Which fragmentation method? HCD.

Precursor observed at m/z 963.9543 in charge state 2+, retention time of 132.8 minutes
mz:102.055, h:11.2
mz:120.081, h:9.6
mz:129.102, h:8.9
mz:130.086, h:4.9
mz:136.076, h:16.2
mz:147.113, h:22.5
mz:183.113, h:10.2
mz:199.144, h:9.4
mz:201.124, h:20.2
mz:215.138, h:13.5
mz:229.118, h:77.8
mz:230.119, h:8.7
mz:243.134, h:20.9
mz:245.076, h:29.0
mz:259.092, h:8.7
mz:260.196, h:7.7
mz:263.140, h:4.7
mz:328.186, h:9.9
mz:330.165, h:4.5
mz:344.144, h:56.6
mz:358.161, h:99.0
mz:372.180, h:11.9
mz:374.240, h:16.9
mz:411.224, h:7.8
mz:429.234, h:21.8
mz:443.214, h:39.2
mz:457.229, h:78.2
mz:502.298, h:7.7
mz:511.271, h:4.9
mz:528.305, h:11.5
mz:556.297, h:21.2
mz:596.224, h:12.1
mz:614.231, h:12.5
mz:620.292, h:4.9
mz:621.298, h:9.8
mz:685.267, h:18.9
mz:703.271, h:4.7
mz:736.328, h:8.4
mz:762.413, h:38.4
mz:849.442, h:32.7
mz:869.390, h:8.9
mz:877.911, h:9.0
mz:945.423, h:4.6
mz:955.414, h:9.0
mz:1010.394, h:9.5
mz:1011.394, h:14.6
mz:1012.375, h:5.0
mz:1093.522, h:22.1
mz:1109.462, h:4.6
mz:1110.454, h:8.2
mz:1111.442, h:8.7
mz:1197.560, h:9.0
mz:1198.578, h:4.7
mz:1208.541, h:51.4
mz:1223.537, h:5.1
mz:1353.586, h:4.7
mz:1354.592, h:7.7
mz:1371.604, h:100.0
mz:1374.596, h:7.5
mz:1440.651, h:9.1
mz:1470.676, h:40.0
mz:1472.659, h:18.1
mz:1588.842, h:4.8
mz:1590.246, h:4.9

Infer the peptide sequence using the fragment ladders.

Converting the precursor at m/z 963.9543 (2+) to neutral mass gives 1925.894 Da.

y series, read from the C-terminus, beginning at water plus a proton (19.018):
y1 147.113: +128.095 = K
y2 260.196: +113.083 = L/I
y3 374.240: +114.044 = N
y4 502.298: +128.058 = Q
y6 762.413: +260.115 = possibly L/I + M(+15.99), or P + Y
y7 849.442: +87.029 = S
y9 1093.522: +244.080 = possibly D + E, or M(+15.99) + P
y10 1208.541: +115.019 = D
y11 1371.604: +163.063 = Y
y12 1470.676: +99.072 = V
Last y ion to MH+: 456.23 = an unassigned stretch

In the b series, reading runs from the N-terminus and begins at a proton (1.007):
b2 229.118: +228.111 = possibly D + L/I, or E + V, or M + P
b3 358.161: +129.043 = E
b4 457.229: +99.068 = V
b5 556.297: +99.068 = V

The steps fix [228.111]EVVYD[244.080]S[260.115]QNLK, where a mass stands for residues that they leave open. Read L as L or I.

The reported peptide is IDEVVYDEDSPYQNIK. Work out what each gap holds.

Gap 228.111 -> ID (228.111)
Gap 244.080 -> ED (244.070)
Gap 260.115 -> PY (260.116)
Peptide mass: 1925.889 Da (calculated).

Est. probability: 99%
Interpreted peaks: 102.06 E immonium; 129.10 y1-H2O; 130.09 y1-NH3; 136.08 Y immonium; 147.11 y1; 199.14 int VV; 201.12 a2; 229.12 b2; 245.08 int DE; 260.20 y2; 263.14 int VY; 328.19 int EVV; 330.17 a3; 344.14 int DEV; 358.16 b3; 374.24 y3; 429.23 a4; 443.21 int DEVV; 457.23 b4; 502.30 y4; 528.31 a5; 556.30 b5; 762.41 y6; 849.44 y7; 945.42 b8-H2O; 1093.52 y9; 1208.54 y10; 1353.59 y11-H2O; 1354.59 y11-H2O 13C; 1371.60 y11; 1470.68 y12